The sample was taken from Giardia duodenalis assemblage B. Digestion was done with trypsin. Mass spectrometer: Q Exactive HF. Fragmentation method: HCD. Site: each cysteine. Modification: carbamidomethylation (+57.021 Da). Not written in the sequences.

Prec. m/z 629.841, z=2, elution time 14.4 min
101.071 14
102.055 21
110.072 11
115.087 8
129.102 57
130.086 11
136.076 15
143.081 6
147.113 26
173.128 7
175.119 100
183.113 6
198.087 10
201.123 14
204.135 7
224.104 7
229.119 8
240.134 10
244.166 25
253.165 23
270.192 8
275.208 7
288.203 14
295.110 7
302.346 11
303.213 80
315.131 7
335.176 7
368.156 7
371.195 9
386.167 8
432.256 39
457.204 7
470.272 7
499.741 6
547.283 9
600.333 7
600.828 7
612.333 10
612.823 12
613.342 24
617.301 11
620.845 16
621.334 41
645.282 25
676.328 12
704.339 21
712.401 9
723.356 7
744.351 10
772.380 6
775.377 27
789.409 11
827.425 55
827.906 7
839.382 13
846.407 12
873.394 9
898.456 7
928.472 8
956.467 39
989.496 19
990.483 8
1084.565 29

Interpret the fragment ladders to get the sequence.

The uncharged mass of the precursor at m/z 629.841 (2+) is 1257.667 Da.

y series, read from the C-terminus, starting from water plus a proton (19.018):
y1 175.119: +156.101 = R
y2 303.213: +128.094 = K
y3 432.256: +129.043 = E
y4 547.283: +115.027 = D
y5 676.328: +129.045 = E
y6 789.409: +113.081 = L/I
y8 989.496: +200.087 = a gap that fits A + E (order open)
Spacing between the final y ion and MH+: 269.18 = a gap that fits L/I + R (order open)

b-ion series, N-terminus onward, starting at 1.007 (a proton):
b2 270.192: +269.185 = a gap that fits L/I + R (order open)
b4 470.272: +200.080 = a gap that fits A + E (order open)
b6 712.401: +242.129 = a gap that fits E + L/I, or K + N (order open)
b7 827.425: +115.024 = D
b8 956.467: +129.042 = E
b9 1084.565: +128.098 = K
Spacing between the final b ion and MH+ minus water: 156.10 = R

The steps fix [269.185 Da][200.080 Da]LEDEKR, where a mass stands for residues that they leave open. I and L are not distinguished.

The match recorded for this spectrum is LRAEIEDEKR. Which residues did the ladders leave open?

Gap 269.185 -> LR (269.185)
Gap 200.080 -> AE (200.080)
Peptide mass: 1257.668 Da (calculated).

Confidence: 0.99
Peak identities:
ion	m/z
y1	175.119
y2	303.213
y3	432.256
y4	547.283
y5	676.328
y6	789.409
y8	989.496
b2	270.192
b4	470.272
b6	712.401
b7	827.425
b8	956.467
b9	1084.565
y6-NH3	772.380
b2-NH3	253.165
a8	928.472
prec-NH3++	621.334
imm E	102.055